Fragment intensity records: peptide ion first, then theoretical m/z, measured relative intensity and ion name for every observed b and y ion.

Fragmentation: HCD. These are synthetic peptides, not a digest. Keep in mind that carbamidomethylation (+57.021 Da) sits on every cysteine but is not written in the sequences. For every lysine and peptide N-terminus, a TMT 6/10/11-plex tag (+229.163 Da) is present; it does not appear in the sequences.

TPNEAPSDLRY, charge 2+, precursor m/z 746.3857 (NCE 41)
182.081 20 y1
331.218 470 b1
338.182 60 y2
451.266 999 y3
542.314 100 b3
566.293 20 y4
671.356 260 b4
742.393 140 b5
750.378 80 y6
821.415 110 y7
926.478 10 b7
950.458 20 y8
1041.505 80 b8
1064.501 20 y9
1154.589 10 b9
1161.553 130 y10

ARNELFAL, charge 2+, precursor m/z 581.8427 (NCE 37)
132.102 230 y1
203.139 270 y2
301.207 40 b1
350.207 30 y3
350.701 999 b4(2+)
407.243 569 b5(2+)
457.308 40 b2
480.777 839 b6(2+)
516.295 360 b7(2+)
571.351 40 b3
700.394 330 b4
813.478 310 b5
862.478 40 y7
960.546 250 b6
1031.583 50 b7

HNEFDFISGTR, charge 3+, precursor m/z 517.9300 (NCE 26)
175.119 30 y1
241.140 130 b2(2+)
267.156 30 y5(2+)
276.167 20 y2
305.661 629 b3(2+)
333.188 150 y3
340.690 20 y6(2+)
367.229 110 b1
379.195 180 b4(2+)
420.220 929 y4
436.709 999 b5(2+)
481.272 60 b2
510.243 260 b6(2+)
533.304 410 y5
566.785 20 b7(2+)
610.315 250 b3
680.373 330 y6
757.383 40 b4
795.400 410 y7
872.410 300 b5
942.468 160 y8
1019.478 200 b6